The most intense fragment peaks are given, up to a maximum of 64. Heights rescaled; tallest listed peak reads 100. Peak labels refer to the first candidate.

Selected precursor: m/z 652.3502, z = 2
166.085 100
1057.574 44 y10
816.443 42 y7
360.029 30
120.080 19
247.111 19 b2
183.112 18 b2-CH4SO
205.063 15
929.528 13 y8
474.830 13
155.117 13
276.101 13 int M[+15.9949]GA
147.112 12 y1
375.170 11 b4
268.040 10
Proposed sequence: VM[+15.9949]GAIADQELIK
Est. probability: 0.90
Mods: oxidation on M2; Error: +0.4 ppm; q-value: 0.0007; Residues whose order the peaks leave open: V1-M2, G3-A4, A6-I11

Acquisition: Source organism: Xenopus laevis. The study asks which phosphatase dephosphorylates Arpp19 at serine 109 to release Xenopus oocytes from prophase arrest in response to progesterone, and identifies PP2A-B55δ. Proteomic analysis by LC-MS/MS was used in support of this work. The protease used was trypsin. Spectra were acquired on Q Exactive Plus.